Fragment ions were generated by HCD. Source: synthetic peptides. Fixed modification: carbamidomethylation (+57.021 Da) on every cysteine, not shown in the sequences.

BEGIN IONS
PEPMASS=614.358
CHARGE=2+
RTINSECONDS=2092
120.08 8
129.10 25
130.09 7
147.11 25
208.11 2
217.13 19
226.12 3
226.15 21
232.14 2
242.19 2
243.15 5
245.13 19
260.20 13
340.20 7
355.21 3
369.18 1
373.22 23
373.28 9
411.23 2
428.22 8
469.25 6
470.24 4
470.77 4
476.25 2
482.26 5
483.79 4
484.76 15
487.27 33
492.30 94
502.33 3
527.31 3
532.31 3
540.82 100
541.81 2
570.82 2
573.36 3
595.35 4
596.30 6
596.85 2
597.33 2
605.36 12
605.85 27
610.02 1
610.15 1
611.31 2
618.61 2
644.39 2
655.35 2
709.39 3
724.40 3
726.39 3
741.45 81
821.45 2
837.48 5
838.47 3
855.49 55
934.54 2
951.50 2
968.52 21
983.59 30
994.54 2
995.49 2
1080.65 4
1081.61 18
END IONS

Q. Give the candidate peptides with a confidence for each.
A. FPKNPAAELIK [99%]

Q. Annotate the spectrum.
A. 147.11 = y1 +K; 260.20 = y2 +I; 373.28 = y3 +L; 502.33 = y4 +E; 573.36 = y5 +A; 644.39 = y6 +A; 741.45 = y7 +P; 855.49 = y8 +N; 983.59 = y9 +K; 492.30 = y9^2; 540.82 = y10^2 +P; 245.13 = b2 +FP; 373.22 = b3 +K; 487.27 = b4 +N; 655.35 = b6 +PA; 726.39 = b7 +A; 428.22 = b8^2 +E; 968.52 = b9 +L; 484.76 = b9^2; 1081.61 = b10 +I; 129.10 = y1-H2O; 130.09 = y1-NH3; 242.19 = y2-H2O; 837.48 = y8-H2O; 838.47 = y8-NH3; 483.79 = y9-NH3^2; 355.21 = b3-H2O; 469.25 = b4-H2O; 470.24 = b4-NH3; 951.50 = b9-NH3; 476.25 = b9-NH3^2; 217.13 = a2; 605.36 = prec-H2O^2; 605.85 = prec-NH3^2; 226.15 = internal PK; 243.15 = internal KN; 340.20 = internal PKN; 369.18 = internal PAAE; 482.26 = internal PAAEL; 595.35 = internal PAAELI; 120.08 = F immonium